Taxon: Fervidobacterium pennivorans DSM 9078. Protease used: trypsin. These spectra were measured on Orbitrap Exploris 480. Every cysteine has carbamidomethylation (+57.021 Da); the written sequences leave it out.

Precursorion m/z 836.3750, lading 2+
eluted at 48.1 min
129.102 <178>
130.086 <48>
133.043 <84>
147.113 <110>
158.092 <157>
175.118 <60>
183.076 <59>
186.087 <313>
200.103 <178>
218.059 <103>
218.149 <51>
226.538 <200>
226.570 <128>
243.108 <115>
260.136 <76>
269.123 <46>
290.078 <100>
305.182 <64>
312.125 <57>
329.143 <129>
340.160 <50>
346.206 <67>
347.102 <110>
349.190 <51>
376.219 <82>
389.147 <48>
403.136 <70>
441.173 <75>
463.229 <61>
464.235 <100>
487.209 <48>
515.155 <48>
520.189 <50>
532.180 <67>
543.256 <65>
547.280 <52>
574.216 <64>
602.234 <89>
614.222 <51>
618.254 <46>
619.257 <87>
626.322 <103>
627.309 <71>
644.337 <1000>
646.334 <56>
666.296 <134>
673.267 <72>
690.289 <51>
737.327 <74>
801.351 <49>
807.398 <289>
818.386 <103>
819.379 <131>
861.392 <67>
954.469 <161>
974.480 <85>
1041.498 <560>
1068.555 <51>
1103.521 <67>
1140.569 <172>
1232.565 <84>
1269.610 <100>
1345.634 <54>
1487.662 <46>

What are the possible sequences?
#1 NAGCEVSFYPGNAGTK (prob. 99%)

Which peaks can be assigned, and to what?
147.113  y1
305.182  y3
376.219  y4
547.280  y6
644.337  y7
807.398  y8
954.469  y9
1041.498  y10
1140.569  y11
1269.610  y12
186.087  b2
243.108  b3
403.136  b4
532.180  b5
129.102  y1-H2O
130.086  y1-NH3
626.322  y7-H2O
627.309  y7-NH3
515.155  b5-NH3
614.222  b6-NH3
158.092  a2
218.059  internal-GC
269.123  internal-PGN
290.078  internal-CE
340.160  internal-PGNA
347.102  internal-GCE
389.147  internal-CEV
133.043  immonium C(cam)

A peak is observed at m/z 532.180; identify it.
The identity of the m/z 532.180 peak is b5: the first 5 residues (NAGCE), charge 1+.

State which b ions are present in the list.
b2, b3, b4 and b5.

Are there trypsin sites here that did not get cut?
None.